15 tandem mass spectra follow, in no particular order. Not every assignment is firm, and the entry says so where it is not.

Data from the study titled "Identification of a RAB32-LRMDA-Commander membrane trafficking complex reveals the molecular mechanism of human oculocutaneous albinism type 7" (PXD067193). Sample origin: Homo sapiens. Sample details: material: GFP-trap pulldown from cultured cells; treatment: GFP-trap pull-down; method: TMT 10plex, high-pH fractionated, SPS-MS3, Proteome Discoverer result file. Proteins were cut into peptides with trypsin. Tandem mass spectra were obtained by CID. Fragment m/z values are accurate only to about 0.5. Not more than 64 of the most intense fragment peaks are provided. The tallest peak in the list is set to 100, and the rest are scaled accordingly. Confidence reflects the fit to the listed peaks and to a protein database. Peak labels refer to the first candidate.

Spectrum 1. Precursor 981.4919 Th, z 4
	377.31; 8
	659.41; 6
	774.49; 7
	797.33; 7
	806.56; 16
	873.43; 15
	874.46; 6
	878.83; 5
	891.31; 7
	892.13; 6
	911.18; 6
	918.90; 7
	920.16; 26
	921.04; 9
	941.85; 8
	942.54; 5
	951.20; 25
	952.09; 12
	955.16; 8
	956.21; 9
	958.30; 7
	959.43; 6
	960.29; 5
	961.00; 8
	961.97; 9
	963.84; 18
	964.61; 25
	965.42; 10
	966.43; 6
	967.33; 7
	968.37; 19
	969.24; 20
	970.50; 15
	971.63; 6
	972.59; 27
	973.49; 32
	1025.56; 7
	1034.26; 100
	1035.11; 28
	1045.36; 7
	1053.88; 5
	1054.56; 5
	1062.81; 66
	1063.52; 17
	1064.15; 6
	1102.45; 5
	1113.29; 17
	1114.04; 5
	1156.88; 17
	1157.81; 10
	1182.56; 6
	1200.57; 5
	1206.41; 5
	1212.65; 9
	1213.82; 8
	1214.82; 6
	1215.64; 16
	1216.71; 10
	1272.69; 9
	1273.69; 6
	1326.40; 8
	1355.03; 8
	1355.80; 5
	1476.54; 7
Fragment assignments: b1 377.31, y5 659.41, b5 774.49, b14²⁺ 806.56, b6 873.43, b6 M+1 874.46, y8-NH3 970.50, y8-NH3 M+1 971.63, b7 972.59, y19²⁺ 1034.26, y20²⁺ 1062.81, y9 1102.45, y21²⁺ 1113.29, y22²⁺ 1156.88, y10 or b10 1215.64, b11 1272.69, b11 M+1 1273.69, y25²⁺ 1326.40
Ranking:
1. [TMT6plex]-FPGDQVVN[Deamidated]GAGPELSTGPSPGSPTLDIDQSIEQLNR [0.70]

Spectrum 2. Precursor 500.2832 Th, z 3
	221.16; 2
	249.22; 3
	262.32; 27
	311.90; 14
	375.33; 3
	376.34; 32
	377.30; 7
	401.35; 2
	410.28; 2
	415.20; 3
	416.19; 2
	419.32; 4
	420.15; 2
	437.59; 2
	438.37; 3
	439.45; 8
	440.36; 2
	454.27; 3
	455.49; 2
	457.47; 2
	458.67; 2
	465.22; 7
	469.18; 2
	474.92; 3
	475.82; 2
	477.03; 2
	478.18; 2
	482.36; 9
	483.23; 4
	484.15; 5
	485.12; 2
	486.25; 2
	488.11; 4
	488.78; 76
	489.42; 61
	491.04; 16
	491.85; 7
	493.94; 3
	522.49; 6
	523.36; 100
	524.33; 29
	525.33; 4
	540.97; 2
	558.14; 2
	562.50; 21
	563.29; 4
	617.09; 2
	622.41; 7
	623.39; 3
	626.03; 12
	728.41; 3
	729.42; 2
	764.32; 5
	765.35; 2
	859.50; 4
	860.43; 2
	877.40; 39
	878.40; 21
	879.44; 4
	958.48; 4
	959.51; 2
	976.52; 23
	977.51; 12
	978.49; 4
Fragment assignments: a2 221.16, b2 249.22, y2²⁺ 262.32, y3²⁺ 311.90, y1 376.34, y1 M+1 377.30, b4 419.32, b9²⁺ 488.78, y2 523.36, y2 M+1 524.33, y7²⁺ 540.97, b10²⁺ 562.50, y3 622.41, y3 M+1 623.39, y9²⁺ 626.03, b7 764.32, b7 M+1 765.35, b8 877.40, b8 M+1 878.40, b9-H2O 958.48, b9-H2O M+1 959.51, b9 976.52, b9 M+1 977.51
Ranking:
1. TFAVTDELVFK[TMT6plex] [0.99]
Molecular formula: C68[13C]4H112N13[15N]O20 | Explained intensity: 68% | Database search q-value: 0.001 | Taxon: Homo sapiens

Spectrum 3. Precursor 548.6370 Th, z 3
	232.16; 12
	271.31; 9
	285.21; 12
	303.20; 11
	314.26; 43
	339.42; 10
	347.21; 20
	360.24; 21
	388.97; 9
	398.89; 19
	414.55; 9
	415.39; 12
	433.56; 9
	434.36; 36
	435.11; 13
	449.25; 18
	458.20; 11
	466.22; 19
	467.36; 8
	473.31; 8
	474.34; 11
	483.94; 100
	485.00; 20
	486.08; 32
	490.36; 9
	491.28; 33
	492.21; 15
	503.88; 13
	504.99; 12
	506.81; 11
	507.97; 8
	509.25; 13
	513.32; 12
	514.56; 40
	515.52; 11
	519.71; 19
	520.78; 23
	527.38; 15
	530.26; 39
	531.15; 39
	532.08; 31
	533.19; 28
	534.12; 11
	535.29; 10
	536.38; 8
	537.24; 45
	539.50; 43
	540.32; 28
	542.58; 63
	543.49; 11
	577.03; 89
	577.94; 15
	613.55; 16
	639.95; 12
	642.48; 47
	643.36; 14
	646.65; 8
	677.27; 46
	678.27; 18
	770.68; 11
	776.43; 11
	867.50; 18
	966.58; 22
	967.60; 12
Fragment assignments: y2 232.16, y5²⁺ 339.42, y3 360.24, y6²⁺ 388.97, b6²⁺ 398.89, b7²⁺ 434.36, y4-H2O 473.31, b8²⁺ 483.94, y4 491.28, precursor-H2O³⁺ 542.58, b9²⁺ 577.03, b10²⁺ 642.48, y5 677.27, y5 M+1 678.27, y6 776.43, b7 867.50, b8 966.58, b8 M+1 967.60
Ranking:
1. [TMT6plex]-GPLDLAAVWMQGR at M+1 [0.85]
Molecular formula: C71[13C]4H120N19[15N]O19S | Explained intensity: 41% | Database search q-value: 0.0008 | Taxon: Homo sapiens

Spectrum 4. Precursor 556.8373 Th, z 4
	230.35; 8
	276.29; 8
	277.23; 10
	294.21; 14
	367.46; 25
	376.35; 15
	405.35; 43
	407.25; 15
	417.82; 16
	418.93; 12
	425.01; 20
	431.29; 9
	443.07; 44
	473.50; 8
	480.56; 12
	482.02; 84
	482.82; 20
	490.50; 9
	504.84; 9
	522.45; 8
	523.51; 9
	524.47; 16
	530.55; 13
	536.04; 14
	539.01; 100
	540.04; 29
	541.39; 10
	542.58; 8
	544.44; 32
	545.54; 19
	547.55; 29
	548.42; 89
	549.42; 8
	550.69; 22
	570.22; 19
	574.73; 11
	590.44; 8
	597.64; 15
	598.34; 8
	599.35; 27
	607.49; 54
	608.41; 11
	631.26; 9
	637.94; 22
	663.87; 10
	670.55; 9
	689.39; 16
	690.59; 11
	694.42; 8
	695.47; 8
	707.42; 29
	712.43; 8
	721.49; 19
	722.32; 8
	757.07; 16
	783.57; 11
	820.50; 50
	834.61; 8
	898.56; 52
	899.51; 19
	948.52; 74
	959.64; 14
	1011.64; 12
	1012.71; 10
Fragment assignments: y2²⁺ 367.46, y1 376.35, y3²⁺ 425.01, y7³⁺ or a3 443.07, y5²⁺ 539.01, b9²⁺ 574.73, b4 599.35, y6²⁺ 607.49, b10²⁺ 631.26, y7²⁺ 663.87, b5-H2O 694.42, b5-NH3 695.47, b5 712.43, y8²⁺ 721.49, y9²⁺ 757.07, b6 783.57, b7 898.56, b7 M+1 899.51, b8 1011.64
Ranking:
1. [TMT6plex]-LGAQLADLHLDN[Deamidated]K[TMT6plex]K[TMT6plex] [0.95]
Molecular formula: C91[13C]12H173N22[15N]3O28 | Explained intensity: 34% | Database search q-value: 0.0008 | Taxon: Homo sapiens

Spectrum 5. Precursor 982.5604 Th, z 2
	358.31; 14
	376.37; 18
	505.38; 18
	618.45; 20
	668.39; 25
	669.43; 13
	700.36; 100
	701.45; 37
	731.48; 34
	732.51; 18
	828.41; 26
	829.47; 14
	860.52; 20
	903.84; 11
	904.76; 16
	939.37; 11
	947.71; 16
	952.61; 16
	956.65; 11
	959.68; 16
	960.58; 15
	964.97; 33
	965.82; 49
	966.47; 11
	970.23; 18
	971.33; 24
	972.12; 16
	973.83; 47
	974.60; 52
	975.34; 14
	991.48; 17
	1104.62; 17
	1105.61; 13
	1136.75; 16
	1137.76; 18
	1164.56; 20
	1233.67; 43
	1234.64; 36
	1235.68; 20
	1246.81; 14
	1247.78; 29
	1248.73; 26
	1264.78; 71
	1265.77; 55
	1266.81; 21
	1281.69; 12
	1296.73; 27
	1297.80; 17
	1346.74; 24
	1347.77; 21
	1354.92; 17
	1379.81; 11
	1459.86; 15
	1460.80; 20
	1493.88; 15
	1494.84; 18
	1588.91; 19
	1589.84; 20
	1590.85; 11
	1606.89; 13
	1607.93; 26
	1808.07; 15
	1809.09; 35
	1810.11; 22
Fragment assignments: b1 358.31, y1 376.37, y2 505.38, y3 618.45, b4 700.36, b4 M+1 701.45, y4 731.48, y4 M+1 732.51, b5 828.41, b5 M+1 829.47, y5 860.52, y6-NH3 956.65, precursor-H2O²⁺ 973.83, b6 991.48, b7 1104.62, b7 M+1 1105.61, y7 1136.75, b8 1233.67, b8 M+1 1234.64, y8-NH3 1247.78, y8-NH3 M+1 1248.73, y8 1264.78, y8 M+1 1265.77, b9 1346.74, b9 M+1 1347.77, y9 1379.81, b10 1459.86, y10 1493.88, b11 1588.91, b11 M+1 1589.84, y11 1606.89
Ranking:
1. [TMT6plex]-QLNDQYLELLEK[TMT6plex] [0.99]
Molecular formula: C83[13C]8H148N18[15N]2O27 | Explained intensity: 56% | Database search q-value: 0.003 | Taxon: Homo sapiens

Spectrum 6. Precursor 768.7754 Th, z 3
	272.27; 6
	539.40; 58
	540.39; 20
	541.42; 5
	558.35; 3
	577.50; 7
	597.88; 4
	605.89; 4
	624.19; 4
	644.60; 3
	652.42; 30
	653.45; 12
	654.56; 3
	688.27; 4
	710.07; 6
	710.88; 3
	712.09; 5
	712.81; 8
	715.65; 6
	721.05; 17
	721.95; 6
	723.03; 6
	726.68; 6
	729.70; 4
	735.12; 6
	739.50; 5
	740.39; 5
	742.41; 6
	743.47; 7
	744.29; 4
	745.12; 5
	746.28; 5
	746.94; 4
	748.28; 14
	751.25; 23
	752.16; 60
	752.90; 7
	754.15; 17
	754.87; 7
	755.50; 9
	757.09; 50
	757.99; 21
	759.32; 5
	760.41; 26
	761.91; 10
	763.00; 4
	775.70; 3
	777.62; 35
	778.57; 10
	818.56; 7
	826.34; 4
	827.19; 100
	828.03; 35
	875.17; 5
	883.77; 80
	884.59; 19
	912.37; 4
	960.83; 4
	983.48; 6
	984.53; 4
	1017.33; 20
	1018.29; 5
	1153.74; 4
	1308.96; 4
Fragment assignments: y2 272.27, y5 539.40, y5 M+1 540.39, b9²⁺ 605.89, y6 652.42, y6 M+1 653.45, b11²⁺ 721.05, y7 751.25, y14²⁺ 754.15, b12²⁺ 777.62, b13²⁺ 827.19, b14²⁺ 883.77, b17²⁺ 1017.33, b8 1153.74
Ranking:
1. [TMT6plex]-LILDNNQLGDDLVLPGLPR [0.90]
Molecular formula: C100[13C]4H175N26[15N]O31 | Explained intensity: 48% | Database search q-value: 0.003 | Taxon: Homo sapiens

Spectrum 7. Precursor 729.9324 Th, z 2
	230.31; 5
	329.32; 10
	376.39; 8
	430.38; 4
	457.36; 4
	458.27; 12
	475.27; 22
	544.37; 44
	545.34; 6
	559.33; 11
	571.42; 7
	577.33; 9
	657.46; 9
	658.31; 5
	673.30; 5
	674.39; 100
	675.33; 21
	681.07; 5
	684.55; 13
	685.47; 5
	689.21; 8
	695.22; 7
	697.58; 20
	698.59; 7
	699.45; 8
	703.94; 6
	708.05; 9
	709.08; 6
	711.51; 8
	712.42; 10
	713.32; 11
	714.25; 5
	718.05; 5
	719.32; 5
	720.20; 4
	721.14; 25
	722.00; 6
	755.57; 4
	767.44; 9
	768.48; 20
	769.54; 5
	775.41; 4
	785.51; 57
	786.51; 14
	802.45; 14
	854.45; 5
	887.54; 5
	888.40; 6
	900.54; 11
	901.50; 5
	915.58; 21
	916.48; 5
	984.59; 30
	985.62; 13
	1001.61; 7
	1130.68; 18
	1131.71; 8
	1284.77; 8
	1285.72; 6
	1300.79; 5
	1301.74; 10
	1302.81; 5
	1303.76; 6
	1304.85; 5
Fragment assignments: b1 329.32, y1 376.39, y3 544.37, y3 M+1 545.34, b3 559.33, y4 657.46, y4 M+1 658.31, b4 674.39, b4 M+1 675.33, precursor-H2O²⁺ 721.14, y5-NH3 768.48, y5-NH3 M+1 769.54, y5 785.51, y5 M+1 786.51, b5 802.45, a6 887.54, y6 900.54, y6 M+1 901.50, b6 915.58, b6 M+1 916.48, a7 984.59, y8 1130.68, y8 M+1 1131.71
Ranking:
1. [TMT6plex]-VTEN[Deamidated]QIPAK[TMT6plex] [0.95]
Molecular formula: C59[13C]8H113N13[15N]2O20 | Explained intensity: 59% | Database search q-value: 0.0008 | Taxon: Homo sapiens

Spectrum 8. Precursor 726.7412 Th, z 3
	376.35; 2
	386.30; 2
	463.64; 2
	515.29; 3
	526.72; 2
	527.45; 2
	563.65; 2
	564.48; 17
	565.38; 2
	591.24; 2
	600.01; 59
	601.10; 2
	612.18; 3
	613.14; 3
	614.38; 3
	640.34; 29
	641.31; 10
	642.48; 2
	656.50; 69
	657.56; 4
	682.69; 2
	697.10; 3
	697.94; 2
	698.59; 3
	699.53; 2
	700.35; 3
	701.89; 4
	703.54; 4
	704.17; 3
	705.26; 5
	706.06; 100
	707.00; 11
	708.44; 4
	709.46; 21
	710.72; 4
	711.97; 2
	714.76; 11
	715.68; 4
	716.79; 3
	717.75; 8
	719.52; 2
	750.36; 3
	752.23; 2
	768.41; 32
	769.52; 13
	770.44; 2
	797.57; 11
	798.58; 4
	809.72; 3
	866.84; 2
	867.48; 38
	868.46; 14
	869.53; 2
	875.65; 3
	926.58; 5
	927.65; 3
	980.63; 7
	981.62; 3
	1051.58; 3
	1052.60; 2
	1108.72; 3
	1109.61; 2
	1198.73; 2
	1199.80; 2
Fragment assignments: none made
Ranking: no confident match

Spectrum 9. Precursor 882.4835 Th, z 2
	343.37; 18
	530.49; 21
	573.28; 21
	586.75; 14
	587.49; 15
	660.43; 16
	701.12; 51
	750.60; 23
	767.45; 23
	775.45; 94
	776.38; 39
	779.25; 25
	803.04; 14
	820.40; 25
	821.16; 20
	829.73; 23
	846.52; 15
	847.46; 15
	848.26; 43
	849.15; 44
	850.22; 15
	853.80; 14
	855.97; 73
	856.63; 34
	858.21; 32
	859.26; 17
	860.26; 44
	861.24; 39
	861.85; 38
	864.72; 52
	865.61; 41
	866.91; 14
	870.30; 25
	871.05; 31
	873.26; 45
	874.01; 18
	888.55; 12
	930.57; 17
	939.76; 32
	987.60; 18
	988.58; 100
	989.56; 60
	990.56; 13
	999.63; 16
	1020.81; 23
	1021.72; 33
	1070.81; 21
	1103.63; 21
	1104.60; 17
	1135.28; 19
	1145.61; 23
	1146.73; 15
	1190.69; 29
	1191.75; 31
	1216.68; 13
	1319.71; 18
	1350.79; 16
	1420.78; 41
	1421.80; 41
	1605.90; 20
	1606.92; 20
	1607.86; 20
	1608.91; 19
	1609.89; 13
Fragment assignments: none made
Ranking: not identified

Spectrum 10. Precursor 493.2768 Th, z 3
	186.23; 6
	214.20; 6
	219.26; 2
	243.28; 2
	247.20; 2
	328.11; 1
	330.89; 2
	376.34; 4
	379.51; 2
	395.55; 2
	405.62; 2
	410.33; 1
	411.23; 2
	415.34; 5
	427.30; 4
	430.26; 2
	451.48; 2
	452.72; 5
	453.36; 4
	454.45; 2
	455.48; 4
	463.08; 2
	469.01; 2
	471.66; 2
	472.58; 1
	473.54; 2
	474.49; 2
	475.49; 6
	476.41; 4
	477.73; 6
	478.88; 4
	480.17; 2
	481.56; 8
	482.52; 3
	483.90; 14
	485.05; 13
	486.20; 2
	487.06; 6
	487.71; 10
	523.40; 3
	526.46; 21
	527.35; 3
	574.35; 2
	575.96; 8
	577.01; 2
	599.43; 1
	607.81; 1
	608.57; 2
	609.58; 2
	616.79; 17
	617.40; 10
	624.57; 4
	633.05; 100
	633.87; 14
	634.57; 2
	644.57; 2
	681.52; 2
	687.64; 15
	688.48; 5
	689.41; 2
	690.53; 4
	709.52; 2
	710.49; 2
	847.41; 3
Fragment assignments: a2 186.23, b2 214.20, y1 376.34, b4 427.30, y5²⁺ 452.72, precursor-H2O³⁺ 487.71, y2 523.40, y6²⁺ 526.46, y7²⁺ 575.96, y8²⁺ 633.05
Ranking:
1. NVNVFFPHFK[TMT6plex] [0.99]
Molecular formula: C70[13C]4H105N16[15N]O15 | Explained intensity: 44% | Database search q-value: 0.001 | Taxon: Homo sapiens

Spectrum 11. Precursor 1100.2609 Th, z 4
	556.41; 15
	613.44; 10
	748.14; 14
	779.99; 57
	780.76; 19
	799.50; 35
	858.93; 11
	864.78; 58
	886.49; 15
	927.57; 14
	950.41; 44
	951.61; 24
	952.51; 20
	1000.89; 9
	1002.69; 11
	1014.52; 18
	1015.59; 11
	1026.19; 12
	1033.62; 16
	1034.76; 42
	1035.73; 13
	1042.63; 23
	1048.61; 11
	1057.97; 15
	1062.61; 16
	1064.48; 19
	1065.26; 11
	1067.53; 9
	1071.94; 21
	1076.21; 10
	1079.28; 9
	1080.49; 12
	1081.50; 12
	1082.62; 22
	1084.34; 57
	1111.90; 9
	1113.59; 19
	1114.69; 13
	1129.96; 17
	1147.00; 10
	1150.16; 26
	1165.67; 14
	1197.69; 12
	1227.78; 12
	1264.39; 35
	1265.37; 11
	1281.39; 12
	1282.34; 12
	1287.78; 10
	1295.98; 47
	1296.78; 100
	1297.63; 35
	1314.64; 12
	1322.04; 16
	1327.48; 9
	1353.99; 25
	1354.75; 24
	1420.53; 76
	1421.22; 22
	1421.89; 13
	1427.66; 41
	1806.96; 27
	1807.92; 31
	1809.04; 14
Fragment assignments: b3 556.41, b4 613.44, y14²⁺ 779.99, b5 799.50, y24³⁺ 864.78, b6 927.57, y9 950.41, y9 M+1 951.61, y19²⁺ 1034.76, b7 1042.63, y10 1064.48, b28³⁺ 1111.90, b8 1113.59, b8 M+1 1114.69, y21²⁺ 1147.00, b29³⁺ 1150.16, b19²⁺ 1165.67, b9 1227.78, y35³⁺ 1281.39, y24²⁺ 1295.98, b10 1314.64, b24²⁺ 1420.53, y13 1427.66, b14 1806.96, b14 M+1 1807.92
Ranking:
1. [TMT6plex]-NVLGWQDANSTEFDPTTSHPVVVDMPEHNPGQMGGTM[Oxidation]R at M+1 [0.35]

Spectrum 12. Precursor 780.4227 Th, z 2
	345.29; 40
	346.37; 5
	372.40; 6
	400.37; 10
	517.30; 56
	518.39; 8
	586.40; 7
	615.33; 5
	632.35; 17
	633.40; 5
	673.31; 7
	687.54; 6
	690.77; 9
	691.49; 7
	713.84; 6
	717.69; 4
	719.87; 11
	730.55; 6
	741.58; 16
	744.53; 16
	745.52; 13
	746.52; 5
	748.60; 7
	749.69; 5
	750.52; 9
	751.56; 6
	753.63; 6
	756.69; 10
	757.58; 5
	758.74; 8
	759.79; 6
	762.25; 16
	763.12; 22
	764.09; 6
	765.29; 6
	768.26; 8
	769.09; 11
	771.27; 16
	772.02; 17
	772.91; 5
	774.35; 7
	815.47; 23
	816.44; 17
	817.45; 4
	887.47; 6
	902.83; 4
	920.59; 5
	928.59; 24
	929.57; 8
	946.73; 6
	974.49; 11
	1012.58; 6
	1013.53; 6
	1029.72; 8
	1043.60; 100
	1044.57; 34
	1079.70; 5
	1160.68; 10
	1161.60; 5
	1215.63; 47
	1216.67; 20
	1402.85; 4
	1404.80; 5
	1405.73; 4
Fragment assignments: y3 345.29, a2 372.40, b2 400.37, y5 517.30, y5 M+1 518.39, b3 586.40, y6-NH3 615.33, y6 632.35, y6 M+1 633.40, b4 673.31, b5 744.53, precursor-H2O²⁺ 771.27, b6 815.47, y8 816.44, y8 M+1 817.45, y9 887.47, b7 928.59, b7 M+1 929.57, y10 974.49, b8 1043.60, b8 M+1 1044.57, y11 1160.68, y11 M+1 1161.60, b10 1215.63, b10 M+1 1216.67
Ranking:
1. [TMT6plex]-GIWSAALN[Deamidated]GDLGR [0.99]
Molecular formula: C66[13C]4H111N18[15N]O21 | Explained intensity: 62% | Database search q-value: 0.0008 | Taxon: Homo sapiens

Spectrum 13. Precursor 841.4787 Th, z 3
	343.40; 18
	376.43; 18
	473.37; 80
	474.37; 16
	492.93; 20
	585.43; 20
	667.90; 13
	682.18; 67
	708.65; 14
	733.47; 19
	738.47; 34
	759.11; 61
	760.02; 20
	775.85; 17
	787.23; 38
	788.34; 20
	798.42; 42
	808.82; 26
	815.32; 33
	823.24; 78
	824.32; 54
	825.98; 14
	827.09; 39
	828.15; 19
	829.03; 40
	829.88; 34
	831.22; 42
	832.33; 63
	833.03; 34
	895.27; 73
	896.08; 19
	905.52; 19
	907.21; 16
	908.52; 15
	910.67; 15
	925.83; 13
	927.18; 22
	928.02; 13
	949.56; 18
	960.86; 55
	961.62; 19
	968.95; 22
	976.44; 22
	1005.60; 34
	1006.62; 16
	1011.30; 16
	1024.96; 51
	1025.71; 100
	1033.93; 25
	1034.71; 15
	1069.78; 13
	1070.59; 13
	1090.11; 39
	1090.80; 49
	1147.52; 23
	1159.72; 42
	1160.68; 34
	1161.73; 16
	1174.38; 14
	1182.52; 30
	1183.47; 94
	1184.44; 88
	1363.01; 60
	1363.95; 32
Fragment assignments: b1 343.40, y1 376.43, y2 473.37, y2 M+1 474.37, b3 585.43, b7²⁺ 682.18, y4 733.47, y9²⁺ 759.11, b9²⁺ 787.23, b11²⁺ 895.27, y6 949.56, b12²⁺ 960.86, y12²⁺ 968.95, b6 1005.60, b6 M+1 1006.62, b13²⁺ 1024.96, y13²⁺ 1033.93, y14²⁺ 1090.11, y8 1159.72, y8 M+1 1160.68, b7 1363.01, b7 M+1 1363.95
Ranking:
1. [TMT6plex]-ILEQYEK[TMT6plex]PLSEMEPK[TMT6plex] at M+1 [0.99]
Molecular formula: C106[13C]12H192N21[15N]3O33S | Explained intensity: 39% | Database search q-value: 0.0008 | Taxon: Homo sapiens

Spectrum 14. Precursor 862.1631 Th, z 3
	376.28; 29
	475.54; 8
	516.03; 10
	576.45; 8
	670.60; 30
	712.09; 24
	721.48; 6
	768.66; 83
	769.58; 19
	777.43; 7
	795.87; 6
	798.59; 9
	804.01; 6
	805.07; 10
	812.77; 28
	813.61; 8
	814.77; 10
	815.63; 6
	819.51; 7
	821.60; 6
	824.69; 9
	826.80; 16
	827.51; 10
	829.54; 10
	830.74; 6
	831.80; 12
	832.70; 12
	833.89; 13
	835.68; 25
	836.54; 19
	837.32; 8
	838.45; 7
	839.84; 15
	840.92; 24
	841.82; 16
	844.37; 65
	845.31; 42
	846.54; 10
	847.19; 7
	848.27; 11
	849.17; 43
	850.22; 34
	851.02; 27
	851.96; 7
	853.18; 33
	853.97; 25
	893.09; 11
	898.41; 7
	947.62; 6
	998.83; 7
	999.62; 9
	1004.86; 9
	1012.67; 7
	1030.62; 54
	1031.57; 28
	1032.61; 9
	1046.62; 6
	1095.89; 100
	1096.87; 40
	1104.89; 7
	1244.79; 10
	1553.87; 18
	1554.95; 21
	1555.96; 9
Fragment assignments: y1 376.28, y2 475.54, y7²⁺ 516.03, y3 576.45, b11²⁺ 670.60, b12-H2O²⁺ 712.09, b13-H2O²⁺ 768.66, b13²⁺ 777.43, b8 999.62, b17²⁺ 1004.86, y7-H2O 1012.67, y7 1030.62, y7 M+1 1031.57, b19-H2O²⁺ 1095.89, b19²⁺ 1104.89, y9 1244.79, b13 1553.87, b13 M+1 1554.95
Ranking:
1. [TMT6plex]-IVGQADGELNITLPEEVTVK[TMT6plex] at M+1 [0.80]

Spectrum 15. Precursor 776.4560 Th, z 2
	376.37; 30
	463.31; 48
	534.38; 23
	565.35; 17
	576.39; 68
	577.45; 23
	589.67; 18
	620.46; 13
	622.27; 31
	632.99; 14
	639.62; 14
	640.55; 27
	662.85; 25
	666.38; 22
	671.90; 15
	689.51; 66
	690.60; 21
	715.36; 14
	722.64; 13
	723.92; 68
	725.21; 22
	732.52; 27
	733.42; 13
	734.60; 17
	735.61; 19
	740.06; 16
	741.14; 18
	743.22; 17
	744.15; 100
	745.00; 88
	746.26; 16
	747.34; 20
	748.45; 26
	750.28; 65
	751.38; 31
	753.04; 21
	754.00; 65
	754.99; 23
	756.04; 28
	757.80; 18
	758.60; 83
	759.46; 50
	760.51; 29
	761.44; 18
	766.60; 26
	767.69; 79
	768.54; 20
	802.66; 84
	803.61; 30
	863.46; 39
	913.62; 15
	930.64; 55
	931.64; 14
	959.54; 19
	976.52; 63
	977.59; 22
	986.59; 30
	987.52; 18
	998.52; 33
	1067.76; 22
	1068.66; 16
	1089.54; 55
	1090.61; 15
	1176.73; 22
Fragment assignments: y1 376.37, y2 463.31, y7²⁺ 534.38, y3 576.39, y3 M+1 577.45, b5 622.27, y4 689.51, y4 M+1 690.60, b6 750.28, b6 M+1 751.38, precursor-H2O²⁺ 767.69, y5 802.66, y5 M+1 803.61, b7 863.46, y6-NH3 913.62, y6 930.64, y6 M+1 931.64, b8-NH3 959.54, b8 976.52, b8 M+1 977.59, y7 1067.76, y7 M+1 1068.66, b9 1089.54, b9 M+1 1090.61, b10 1176.73
Ranking:
1. LNEQHQLILSK[TMT6plex] [0.99]
Molecular formula: C66[13C]4H119N18[15N]O20 | Explained intensity: 46% | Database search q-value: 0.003 | Taxon: Homo sapiens